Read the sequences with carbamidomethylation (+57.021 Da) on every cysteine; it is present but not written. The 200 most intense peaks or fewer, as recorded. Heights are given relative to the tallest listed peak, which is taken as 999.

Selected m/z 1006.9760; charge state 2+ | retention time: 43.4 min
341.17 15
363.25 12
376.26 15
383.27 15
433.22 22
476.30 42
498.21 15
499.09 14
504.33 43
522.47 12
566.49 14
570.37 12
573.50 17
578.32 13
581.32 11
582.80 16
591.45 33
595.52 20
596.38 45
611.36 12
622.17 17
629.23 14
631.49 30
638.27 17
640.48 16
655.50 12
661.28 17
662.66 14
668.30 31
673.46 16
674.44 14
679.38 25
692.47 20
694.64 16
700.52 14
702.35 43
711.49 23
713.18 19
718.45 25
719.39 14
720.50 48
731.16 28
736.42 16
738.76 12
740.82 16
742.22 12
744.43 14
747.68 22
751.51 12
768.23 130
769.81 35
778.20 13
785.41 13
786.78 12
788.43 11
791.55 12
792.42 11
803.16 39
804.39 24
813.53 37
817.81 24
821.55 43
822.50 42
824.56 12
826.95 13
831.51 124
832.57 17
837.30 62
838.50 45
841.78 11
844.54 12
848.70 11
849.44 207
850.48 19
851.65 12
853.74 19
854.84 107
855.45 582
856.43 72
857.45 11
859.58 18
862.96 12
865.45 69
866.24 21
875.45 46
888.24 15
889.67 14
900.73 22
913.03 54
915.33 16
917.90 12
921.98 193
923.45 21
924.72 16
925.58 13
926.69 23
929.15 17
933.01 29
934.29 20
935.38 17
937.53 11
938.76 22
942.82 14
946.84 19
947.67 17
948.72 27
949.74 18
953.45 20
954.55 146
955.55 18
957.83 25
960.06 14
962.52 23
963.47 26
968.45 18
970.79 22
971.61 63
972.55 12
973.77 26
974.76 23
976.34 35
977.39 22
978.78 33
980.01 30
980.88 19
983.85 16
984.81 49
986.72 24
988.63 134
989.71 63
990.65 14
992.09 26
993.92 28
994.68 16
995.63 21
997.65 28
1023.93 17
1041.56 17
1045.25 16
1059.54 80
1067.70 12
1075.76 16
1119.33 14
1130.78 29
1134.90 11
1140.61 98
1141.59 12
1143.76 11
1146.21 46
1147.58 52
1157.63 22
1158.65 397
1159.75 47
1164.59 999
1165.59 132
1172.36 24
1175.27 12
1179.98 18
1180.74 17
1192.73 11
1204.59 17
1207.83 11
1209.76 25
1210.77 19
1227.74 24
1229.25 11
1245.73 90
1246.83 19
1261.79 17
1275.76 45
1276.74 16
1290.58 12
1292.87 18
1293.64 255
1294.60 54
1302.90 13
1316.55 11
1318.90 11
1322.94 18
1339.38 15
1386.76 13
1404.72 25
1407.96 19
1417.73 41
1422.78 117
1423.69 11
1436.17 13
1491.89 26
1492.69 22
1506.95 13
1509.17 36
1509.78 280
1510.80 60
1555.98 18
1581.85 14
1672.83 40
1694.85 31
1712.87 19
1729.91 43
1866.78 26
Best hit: GILGYSEEPLVSGDYN[Deamidated]GNK
Conf.: 0.55
Other possibilities: GILGYSEEPLVSGDYNGN[Deamidated]K, probability 0.45
From protein: Glyceraldehyde-3-phosphate dehydrogenase 1 (gapA, P09124)
Peak assignments, taking the likeliest candidate: y4 (433.22), y5 (596.38), y6 (711.49), y7 (768.23), y8 (855.45), y9 (954.55), y11 (1164.59), y12 (1293.64), y13 (1422.78), y14 (1509.78), y15 (1672.83), y16 (1729.91), y16++ (865.45), y17++ (921.98), b5 (504.33), b6 (591.45), b7 (720.50), b8 (849.44), b10 (1059.54), b11 (1158.65), b12 (1245.73), b14 (1417.73), b18 (1866.78), y11-NH3 (1147.58), y12-H2O (1275.76), y13-H2O (1404.72), b7-H2O (702.35), b8-H2O (831.51), b11-H2O (1140.61), b12-H2O (1227.74), a5 (476.30), a8 (821.55), b8-H2O isotope (832.57), b8 isotope (850.48), y8 isotope (856.43), y9 isotope (955.55), b11-H2O isotope (1141.59), b11 isotope (1159.75), y11 isotope (1165.59), b12 isotope (1246.83), y12-H2O isotope (1276.74), y12 isotope (1294.60), y13 isotope (1423.69), y14 isotope (1510.80)

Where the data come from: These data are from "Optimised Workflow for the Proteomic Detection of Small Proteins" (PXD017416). The sample derives from Bacillus subtilis subsp. subtilis str. 168. Sample details: strain: 168 trp+; material: cells (intracellular proteins); extract: Lys-C digest; method: LTQ Orbitrap Elite, CID. Precursor fragmentation: CID. Fragment m/z values are accurate only to about 0.5.